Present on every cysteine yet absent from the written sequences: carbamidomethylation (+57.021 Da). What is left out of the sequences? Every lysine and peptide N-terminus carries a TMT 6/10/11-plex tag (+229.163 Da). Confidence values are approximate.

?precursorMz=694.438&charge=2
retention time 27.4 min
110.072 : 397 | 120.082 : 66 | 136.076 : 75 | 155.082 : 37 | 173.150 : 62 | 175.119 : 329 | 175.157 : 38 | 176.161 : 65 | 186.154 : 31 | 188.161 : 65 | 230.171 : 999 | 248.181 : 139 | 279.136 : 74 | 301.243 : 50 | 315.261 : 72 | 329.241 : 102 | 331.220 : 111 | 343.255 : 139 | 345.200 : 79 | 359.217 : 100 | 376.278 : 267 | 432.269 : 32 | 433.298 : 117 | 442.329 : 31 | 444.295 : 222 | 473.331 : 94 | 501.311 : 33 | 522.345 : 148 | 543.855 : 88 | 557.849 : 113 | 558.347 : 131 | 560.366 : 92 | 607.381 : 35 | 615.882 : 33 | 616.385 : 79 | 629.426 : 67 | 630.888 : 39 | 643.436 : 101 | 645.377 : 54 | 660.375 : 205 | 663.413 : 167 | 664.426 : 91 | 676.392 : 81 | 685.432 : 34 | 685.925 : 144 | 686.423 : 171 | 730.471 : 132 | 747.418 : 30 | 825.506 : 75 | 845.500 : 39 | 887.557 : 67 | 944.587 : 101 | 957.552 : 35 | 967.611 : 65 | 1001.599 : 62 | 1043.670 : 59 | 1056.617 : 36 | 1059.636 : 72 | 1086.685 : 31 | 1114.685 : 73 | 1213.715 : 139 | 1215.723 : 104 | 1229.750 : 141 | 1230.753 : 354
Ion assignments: 175.119 y1; 444.295 y4; 686.423 y6; 1043.670 y7; 522.345 y7²⁺; 345.200 b1; 944.587 b4; 1001.599 b5; 501.311 b5²⁺; 1114.685 b6; 557.849 b6²⁺; 607.381 b7²⁺; 685.432 parent-H2O²⁺; 685.925 parent-NH3²⁺; 230.171 whole tag; 558.347 b6²⁺ isotope
Likeliest peptide: DKLEGLVR
Confidence: 90%
Calculated monoisotopic mass: 1386.8600 Da | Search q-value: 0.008 | Taxon: Homo sapiens | Order taken from the database: L3-E4

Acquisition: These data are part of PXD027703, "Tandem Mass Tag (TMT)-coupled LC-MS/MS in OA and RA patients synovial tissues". Origin (species): Homo sapiens. Sample conditions: run type: fraction series; material: synovial tissue; mixed groups: rheumatoid arthritis pools and osteoarthritis pools; extract: high pH reversed-phase peptide fraction. Proteins were cut into peptides with trypsin. Acquisition details: instrument Q Exactive, fragmentation HCD.